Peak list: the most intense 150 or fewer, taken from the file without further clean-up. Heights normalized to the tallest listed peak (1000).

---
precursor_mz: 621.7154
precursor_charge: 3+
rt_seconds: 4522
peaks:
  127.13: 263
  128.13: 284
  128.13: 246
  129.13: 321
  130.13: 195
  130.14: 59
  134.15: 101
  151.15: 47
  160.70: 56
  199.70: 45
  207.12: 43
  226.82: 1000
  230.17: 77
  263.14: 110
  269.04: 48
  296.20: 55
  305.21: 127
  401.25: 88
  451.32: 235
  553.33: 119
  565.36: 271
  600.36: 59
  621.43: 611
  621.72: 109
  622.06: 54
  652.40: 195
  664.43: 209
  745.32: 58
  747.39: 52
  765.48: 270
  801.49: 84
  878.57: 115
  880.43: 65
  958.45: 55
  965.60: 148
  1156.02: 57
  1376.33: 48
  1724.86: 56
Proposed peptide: (tmtpro)-FTVLISPHVNK(tmtpro)
Estimated probability: 99%
PTMs: a TMTpro tag on the N-terminus and a TMTpro tag on K11; Chemical formula: C75[13C]14H145N17[15N]4O21; Intensity explained: 58%; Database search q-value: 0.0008; Residues whose order the peaks leave open: F1-T2
Ion assignments:
tag reporter	129.13
tag reporter	128.13
y2	565.36
b4	765.48
tag reporter	127.13
tag reporter	128.13
y1	451.32
y3	664.43
tag reporter	130.13
b3	652.40
b6	965.60
intact tag	305.21
b2	553.33
b5	878.57
precursor^3+	621.72
tag reporter	134.15
y4^2+	401.25
y4	801.49
tag reporter	130.14
b8^2+	600.36

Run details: Digestion of the proteins employed trypsin. Measurements were performed with Orbitrap Fusion Lumos as the instrument.